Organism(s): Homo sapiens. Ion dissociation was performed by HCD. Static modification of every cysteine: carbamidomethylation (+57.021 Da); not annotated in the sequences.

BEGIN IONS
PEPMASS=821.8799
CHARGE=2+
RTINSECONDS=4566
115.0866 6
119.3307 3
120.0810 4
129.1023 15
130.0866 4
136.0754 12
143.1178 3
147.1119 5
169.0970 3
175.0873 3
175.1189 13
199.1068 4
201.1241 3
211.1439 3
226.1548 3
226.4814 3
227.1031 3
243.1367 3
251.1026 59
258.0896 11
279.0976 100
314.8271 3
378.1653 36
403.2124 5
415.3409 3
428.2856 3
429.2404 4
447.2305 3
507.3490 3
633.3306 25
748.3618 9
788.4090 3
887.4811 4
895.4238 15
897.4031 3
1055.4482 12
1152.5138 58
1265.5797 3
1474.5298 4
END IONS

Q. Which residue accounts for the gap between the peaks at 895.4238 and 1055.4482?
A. The gap equals 160.0244 and corresponds to cysteine (C) with carbamidomethylation, which has a residue mass of 160.0306.

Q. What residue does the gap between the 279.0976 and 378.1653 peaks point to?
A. Taking the difference yields 99.0677, in agreement with valine (V), residue mass 99.0684.

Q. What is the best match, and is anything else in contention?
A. DYVIPCFDSVNSAR (almost certain, 99%)

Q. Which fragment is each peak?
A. 120.08 immonium F, 136.08 immonium Y, 175.12 y1, 211.14 internal IP, 251.10 a2, 258.09 internal PC, 279.10 b2, 378.17 b3, 447.23 y4, 633.33 y6, 748.36 y7, 895.42 y8, 1055.45 y9, 1152.51 y10, 1265.58 y11

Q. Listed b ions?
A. b2 and b3.

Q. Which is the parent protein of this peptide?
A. Leucine-rich PPR motif-containing protein, mitochondrial (LRPPRC, P42704), residues 479 to 492.